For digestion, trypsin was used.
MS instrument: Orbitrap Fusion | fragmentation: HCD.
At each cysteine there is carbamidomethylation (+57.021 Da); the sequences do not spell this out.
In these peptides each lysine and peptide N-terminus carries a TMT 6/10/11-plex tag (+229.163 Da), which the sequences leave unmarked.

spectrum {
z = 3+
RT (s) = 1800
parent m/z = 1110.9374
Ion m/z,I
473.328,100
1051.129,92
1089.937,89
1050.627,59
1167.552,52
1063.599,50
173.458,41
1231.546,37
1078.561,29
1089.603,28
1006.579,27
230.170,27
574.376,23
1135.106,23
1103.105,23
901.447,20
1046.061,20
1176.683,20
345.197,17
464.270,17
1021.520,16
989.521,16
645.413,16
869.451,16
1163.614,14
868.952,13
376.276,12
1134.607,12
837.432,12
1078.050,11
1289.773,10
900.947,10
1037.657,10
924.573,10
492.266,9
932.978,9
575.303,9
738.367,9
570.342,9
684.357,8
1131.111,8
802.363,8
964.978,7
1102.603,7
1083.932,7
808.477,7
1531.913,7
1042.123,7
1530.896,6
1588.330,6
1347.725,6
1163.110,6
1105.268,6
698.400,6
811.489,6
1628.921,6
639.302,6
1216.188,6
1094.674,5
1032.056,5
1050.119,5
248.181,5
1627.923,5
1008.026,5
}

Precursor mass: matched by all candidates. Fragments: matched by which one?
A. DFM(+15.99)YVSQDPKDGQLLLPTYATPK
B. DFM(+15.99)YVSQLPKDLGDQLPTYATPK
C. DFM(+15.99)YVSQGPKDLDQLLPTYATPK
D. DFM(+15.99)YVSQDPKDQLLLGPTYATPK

D, that is, DFM(+15.99)YVSQDPKDQLLLGPTYATPK.

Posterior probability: 99%
Peak annotations:
y(1) 376.276
y(2) 473.328
y(3) 574.376
y(4) 645.413
y(5) 808.477
y(7) 1006.579
y(8) 1063.599
y(9) 1176.683
y(10) 1289.773
y(12) 1530.896
y(15)²⁺ 1050.627
b(1) 345.197
b(2) 492.266
b(3) 639.302
b(4) 802.363
b(8) 1231.546
b(11)²⁺ 900.947
b(12)²⁺ 964.978
b(13)²⁺ 1021.520
b(14)²⁺ 1078.050
b(15)²⁺ 1134.607
b(16)²⁺ 1163.110
y(13)-H2O 1627.923
y(13)-NH3 1628.921
y(15)-NH3²⁺ 1042.123
b(3)-CH4SO 575.303
b(4)-CH4SO 738.367
b(5)-CH4SO 837.432
b(8)-CH4SO 1167.552
a(2) 464.270
prec-CH4SO³⁺ 1089.603
prec-NH3³⁺ 1105.268
int(DPK) 570.342
int(QDPK) 698.400
int(PKDQL) 811.489
int(PKDQLL) 924.573
tag ion 230.170
b(11)²⁺ M+1 901.447
y(15)²⁺ M+1 1051.129
prec-CH4SO³⁺ M+1 1089.937
b(15)²⁺ M+1 1135.106
b(16)²⁺ M+1 1163.614